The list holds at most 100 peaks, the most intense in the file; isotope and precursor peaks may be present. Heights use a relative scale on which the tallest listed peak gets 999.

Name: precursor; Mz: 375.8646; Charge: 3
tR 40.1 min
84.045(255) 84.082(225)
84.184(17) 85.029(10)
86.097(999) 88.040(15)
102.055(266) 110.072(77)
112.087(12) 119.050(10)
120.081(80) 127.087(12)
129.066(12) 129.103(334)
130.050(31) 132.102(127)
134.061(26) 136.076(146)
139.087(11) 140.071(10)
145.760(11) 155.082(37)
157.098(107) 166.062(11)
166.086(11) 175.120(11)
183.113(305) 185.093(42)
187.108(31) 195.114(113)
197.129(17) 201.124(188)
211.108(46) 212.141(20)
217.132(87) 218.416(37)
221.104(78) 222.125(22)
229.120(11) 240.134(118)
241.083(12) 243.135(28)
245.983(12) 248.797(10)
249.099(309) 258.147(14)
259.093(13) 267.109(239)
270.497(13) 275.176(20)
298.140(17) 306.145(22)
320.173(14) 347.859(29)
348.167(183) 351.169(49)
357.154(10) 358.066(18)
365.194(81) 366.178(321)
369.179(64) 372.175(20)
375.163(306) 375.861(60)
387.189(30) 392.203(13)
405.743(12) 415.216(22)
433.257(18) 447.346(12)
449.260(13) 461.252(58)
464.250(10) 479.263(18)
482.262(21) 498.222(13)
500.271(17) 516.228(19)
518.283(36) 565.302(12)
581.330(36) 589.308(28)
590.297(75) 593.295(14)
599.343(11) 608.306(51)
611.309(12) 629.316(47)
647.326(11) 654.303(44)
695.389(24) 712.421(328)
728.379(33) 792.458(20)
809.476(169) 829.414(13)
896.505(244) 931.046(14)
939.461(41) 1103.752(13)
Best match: EHVIEKEEL
Chance of being right: 99%
Modified residues: none | Error: +0.5 ppm | Intensity explained: 49% | Bonds covered: 5 of 8 | Species: Homo sapiens | Residues whose order the peaks leave open: E1-H2, K6-E8
Peak identities: 84.045 is E-H2O immonium, 84.082 is K-NH3 immonium, 86.097 is L/I immonium, 102.055 is a1, 110.072 is H immonium, 132.102 is y1, 134.061 is b2++, 240.134 is b4++, 241.083 is internal EE-H2O, 243.135 is y2-H2O, 249.099 is b2-H2O, 258.147 is internal EK, 259.093 is internal EE, 267.109 is b2, 348.167 is b3-H2O, 366.178 is b3, 369.179 is internal EKE-H2O, 372.175 is y3-H2O, 387.189 is internal EKE, 461.252 is b4-H2O, 479.263 is b4, 500.271 is y4-H2O, 516.228 is internal EKEE, 518.283 is y4, 590.297 is b5-H2O, 608.306 is b5, 629.316 is y5-H2O, 647.326 is y5

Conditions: Source species: Homo sapiens. Conditions of this sample: extract: MHC class I immunoprecipitated peptides. The peptides were measured without protease digestion. MS used: orbitrap.